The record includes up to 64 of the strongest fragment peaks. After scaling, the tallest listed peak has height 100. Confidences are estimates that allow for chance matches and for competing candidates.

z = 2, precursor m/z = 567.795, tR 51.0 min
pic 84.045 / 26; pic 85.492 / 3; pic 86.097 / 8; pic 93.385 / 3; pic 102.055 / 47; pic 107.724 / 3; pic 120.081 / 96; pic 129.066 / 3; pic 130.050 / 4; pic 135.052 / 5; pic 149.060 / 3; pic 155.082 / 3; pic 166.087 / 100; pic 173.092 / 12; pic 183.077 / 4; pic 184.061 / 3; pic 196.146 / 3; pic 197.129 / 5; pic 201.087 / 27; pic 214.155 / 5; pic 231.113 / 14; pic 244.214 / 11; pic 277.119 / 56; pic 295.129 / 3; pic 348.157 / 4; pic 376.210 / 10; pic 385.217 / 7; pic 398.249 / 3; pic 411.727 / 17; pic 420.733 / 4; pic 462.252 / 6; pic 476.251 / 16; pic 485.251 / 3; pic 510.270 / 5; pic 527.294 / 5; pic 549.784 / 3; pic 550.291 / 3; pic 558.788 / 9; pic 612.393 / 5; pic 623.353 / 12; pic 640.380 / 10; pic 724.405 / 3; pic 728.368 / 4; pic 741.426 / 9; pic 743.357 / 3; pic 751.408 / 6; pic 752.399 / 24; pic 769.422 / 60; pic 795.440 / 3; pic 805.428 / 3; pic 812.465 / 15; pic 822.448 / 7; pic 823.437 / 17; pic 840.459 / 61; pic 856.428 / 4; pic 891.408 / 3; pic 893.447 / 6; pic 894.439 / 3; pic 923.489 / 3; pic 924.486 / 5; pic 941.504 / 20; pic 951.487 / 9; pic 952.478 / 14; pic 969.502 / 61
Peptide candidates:
1. QLRELEAEF (0.50)
2. QIRELEAEF (0.50)
Fragment matches, assuming the first: 166.09 = y1 | 295.13 = y2 | 398.25 = b3 | 527.29 = b4 | 640.38 = b5 | 769.42 = b6 | 385.22 = b6^2 | 840.46 = b7 | 420.73 = b7^2 | 969.50 = b8 | 485.25 = b8^2 | 277.12 = y2-H2O | 348.16 = y3-H2O | 510.27 = b4-NH3 | 623.35 = b5-NH3 | 751.41 = b6-H2O | 752.40 = b6-NH3 | 376.21 = b6-H2O^2 | 822.45 = b7-H2O | 823.44 = b7-NH3 | 411.73 = b7-H2O^2 | 951.49 = b8-H2O | 952.48 = b8-NH3 | 476.25 = b8-H2O^2 | 214.16 = a2 | 741.43 = a6 | 812.47 = a7 | 941.50 = a8 | 558.79 = p-H2O^2 | 173.09 = int. EA-CO | 183.08 = int. EA-H2O | 201.09 = int. EA | 84.05 = imm E-H2O | 86.10 = imm L/I | 102.06 = imm E | 120.08 = imm F

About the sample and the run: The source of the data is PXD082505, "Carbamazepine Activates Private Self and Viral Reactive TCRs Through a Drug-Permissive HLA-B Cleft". The origin of the sample is Homo sapiens. Note that the peptides were measured with no protease digestion. Fragmentation was carried out by HCD, with Orbitrap Fusion as the instrument.